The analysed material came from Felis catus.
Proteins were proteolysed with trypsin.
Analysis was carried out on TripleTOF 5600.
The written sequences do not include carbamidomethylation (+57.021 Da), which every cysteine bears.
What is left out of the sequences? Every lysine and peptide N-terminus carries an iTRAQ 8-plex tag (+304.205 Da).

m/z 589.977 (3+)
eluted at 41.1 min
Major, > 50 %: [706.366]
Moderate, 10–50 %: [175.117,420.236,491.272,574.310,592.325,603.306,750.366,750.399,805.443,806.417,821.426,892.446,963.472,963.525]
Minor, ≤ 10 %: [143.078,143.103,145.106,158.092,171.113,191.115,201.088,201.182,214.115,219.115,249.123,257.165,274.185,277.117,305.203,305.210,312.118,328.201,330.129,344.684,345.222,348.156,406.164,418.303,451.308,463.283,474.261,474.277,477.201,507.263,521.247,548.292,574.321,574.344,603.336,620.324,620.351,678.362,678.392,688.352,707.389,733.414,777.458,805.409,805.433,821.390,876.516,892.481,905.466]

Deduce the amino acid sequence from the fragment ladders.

The precursor at m/z 589.977, charge 3+, has a neutral mass of 1766.909 Da.

Start at 19.018 (water plus a proton) and follow the y series from the C-terminus:
y1 175.117: +156.099 = R
y2 274.185: +99.068 = V
y3 345.222: +71.037 = A
y4 474.261: +129.039 = E
y5 603.306: +129.045 = E
y6 750.366: +147.060 = F
y8 892.446: +142.080 = a gap consistent with A + A
y9 963.472: +71.026 = A
Step from the final y ion to the whole peptide (MH+): 804.44 = residues left unassigned

b series, N-terminal end first, starting from the mass of a proton (1.007):
b1 420.236: +419.229 = D with the terminal +304.21
b2 491.272: +71.036 = A
b3 592.325: +101.053 = T
b4 706.366: +114.041 = N
b5 805.433: +99.067 = V

Reading, N- to C-terminus: DATNVA[142.080]FEEAVR (unresolved stretches are given as masses).

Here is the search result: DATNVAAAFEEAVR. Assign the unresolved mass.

142.080: AA, 142.074 by calculation
Whole peptide: calculated 1766.911 Da, measured 1766.909.

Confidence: confident, 99%
Peak assignments: y1-NH3 158.09 | int(VA) 171.11 | y1 175.12 | int(NV) 214.12 | int(FE-CO) 249.12 | y2-NH3 257.17 | y2 274.19 | int(FE) 277.12 | intact tag 305.21 | int(EEA-H2O) 312.12 | y3-NH3 328.20 | int(EEA) 330.13 | y3 345.22 | b1 420.24 | a2 463.28 | y4 474.26 | b2 491.27 | b3-H2O 574.31 | b3 592.33 | y5 603.31 | a4 678.36 | b4-H2O 688.35 | b4 706.37 | y6 750.37 | b5 805.43 | y7 821.43 | y8 892.45 | y9 963.47